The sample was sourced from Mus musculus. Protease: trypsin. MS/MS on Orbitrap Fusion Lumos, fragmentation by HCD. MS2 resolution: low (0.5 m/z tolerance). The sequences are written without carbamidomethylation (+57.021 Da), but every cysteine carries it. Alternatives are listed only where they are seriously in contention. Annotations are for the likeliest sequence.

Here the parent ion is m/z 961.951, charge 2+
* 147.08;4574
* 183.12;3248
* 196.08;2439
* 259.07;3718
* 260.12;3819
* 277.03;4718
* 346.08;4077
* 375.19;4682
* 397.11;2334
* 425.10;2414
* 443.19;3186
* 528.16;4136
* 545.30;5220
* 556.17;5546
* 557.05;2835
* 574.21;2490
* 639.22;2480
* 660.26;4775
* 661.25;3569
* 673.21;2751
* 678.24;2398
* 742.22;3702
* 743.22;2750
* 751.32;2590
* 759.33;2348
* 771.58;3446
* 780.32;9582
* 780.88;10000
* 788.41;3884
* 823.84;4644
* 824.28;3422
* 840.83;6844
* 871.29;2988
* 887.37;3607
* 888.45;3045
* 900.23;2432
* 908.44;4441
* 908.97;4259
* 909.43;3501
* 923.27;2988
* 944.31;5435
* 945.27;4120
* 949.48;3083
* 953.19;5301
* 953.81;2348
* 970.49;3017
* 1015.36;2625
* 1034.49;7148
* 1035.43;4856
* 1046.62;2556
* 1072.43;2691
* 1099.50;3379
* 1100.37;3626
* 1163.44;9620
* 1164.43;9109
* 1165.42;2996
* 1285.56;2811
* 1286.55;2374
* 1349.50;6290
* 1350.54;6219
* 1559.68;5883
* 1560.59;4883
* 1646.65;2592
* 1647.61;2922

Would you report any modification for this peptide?
Yes, oxidation on M2 and oxidation on M8.

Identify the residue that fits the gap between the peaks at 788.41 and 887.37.
Gap: 98.96 | Match: valine (V) | Residue mass: 99.07

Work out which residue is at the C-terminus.
Lysine, written K.

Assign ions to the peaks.
147.08 = y(1); 259.07 = b(2)-18; 260.12 = y(2); 277.03 = b(2); 346.08 = b(3)-18; 375.19 = y(3); 443.19 = b(4)-18; 545.30 = y(5); 556.17 = b(5)-18; 574.21 = b(5); 660.26 = y(6); 742.22 = b(6)-18; 780.88 = y(13)^2; 788.41 = y(7); 823.84 = y(14)^2; 871.29 = b(7)-18; 887.37 = y(8); 953.19 = p-18^2; 953.81 = p-17^2; 1034.49 = y(9); 1035.43 = y(9)+i; 1163.44 = y(10); 1349.50 = y(11); 1350.54 = y(11)+i; 1559.68 = y(13); 1560.59 = y(13)+i; 1646.65 = b(14)-17 or y(14)

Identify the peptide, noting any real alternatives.
- EM[Oxidation]SPLWEM[Oxidation]VQDGIDLK	99%

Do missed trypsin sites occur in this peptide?
It has none.

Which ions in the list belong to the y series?
y1, y2, y3, y5, y6, y7, y8, y9, y10, y11, y13 and y14.

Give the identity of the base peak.
The ion at m/z 780.88 is y(13)^2, corresponding to the last 13 residues (PLWEMVQDGIDLK), charge 2+.